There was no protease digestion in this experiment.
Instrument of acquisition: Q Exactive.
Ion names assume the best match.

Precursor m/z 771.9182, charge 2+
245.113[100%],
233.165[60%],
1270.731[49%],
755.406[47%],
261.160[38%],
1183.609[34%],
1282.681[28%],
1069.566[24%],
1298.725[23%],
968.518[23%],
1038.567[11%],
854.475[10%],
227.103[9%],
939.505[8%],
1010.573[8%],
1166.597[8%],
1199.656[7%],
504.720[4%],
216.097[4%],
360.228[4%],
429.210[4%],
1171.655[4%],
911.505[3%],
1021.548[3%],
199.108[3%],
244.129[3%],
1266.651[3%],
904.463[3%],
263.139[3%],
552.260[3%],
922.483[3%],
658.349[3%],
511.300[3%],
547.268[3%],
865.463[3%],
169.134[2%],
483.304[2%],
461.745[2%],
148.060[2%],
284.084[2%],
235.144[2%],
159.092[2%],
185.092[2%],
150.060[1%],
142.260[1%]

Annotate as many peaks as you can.
148.060 y(1) +E | 245.113 y(2) +P | 658.349 y(6) | 755.406 y(7) +P | 854.475 y(8) +V | 968.518 y(9) +N | 1069.566 y(10) +T | 1183.609 y(11) +N | 1282.681 y(12) +V | 261.160 b(2) +FI | 360.228 b(3) +V | 1199.656 b(11) | 1298.725 b(12) +V | 227.103 y(2)-H2O | 233.165 a(2) | 1171.655 a(11) | 1270.731 a(12) | 216.097 internal NT | 429.210 internal VNTN | 511.300 internal PRASV

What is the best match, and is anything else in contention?
FIVNTNVPRASVPE - confident, 99%

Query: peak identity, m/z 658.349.
The peak at m/z 658.349 is the ion y(6), which here means the last 6 residues (RASVPE), charge 1+.

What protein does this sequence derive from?
Macrophage migration inhibitory factor (Mif, P34884, Mus musculus), residues 4 to 17.

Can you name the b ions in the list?
b2, b3, b11 and b12.